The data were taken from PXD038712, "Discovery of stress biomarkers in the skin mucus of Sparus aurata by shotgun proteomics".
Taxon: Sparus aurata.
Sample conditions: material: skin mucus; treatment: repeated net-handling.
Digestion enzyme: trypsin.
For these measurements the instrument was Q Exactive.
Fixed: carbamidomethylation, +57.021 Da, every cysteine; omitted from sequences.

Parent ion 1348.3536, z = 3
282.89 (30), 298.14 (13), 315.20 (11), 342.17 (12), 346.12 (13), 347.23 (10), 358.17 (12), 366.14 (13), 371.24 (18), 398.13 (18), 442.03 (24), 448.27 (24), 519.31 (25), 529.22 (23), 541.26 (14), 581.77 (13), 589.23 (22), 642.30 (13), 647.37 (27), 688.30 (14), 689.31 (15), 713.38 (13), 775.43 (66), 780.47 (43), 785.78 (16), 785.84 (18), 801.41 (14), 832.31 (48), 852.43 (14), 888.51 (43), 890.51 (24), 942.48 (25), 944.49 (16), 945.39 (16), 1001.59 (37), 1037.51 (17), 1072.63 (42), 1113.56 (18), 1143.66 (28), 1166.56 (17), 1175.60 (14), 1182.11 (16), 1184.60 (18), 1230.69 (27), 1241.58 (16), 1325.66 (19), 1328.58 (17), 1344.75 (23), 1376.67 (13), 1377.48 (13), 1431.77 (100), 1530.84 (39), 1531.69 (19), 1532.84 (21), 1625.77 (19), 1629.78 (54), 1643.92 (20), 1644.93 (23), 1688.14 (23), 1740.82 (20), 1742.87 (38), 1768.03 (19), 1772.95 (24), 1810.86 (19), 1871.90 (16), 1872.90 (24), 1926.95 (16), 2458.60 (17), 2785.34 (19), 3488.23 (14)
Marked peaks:
* 346.12 = int. NCA
* 347.23 = y3
* 358.17 = b4
* 448.27 = y4
* 519.31 = y5
* 589.23 = b6
* 647.37 = y6
* 688.30 = b7
* 775.43 = y7
* 888.51 = y8
* 1001.59 = y9
* 1072.63 = y10
* 1143.66 = y11
* 1230.69 = y12
* 1344.75 = y13
* 1431.77 = y14
* 1530.84 = y15
* 1629.78 = b16
* 1643.92 = y16
* 1644.93 = y16 iso1
* 1742.87 = b17
* 1772.95 = y17
* 1871.90 = b18
* 1872.90 = b18 iso1
Call: SGVNCAVSAAQKDELVLEGNDIELVSNSAALIQQATTVK
Match probability: 99%
Elemental formula: C170H288N48O63S
Monoisotopic mass: 4042.0529 Da
Share of listed intensity explained: 47%
Bonds covered: 21 of 38
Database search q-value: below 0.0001
Protein match: Large ribosomal subunit protein uL6 (RPL9, A0A671TGX5)
Species: Sparus aurata
Measured neutral mass: 4042.039 Da
Residues whose order the peaks leave open: S1-N4, C5-A6, S8-V16, G19-I22, T37-K39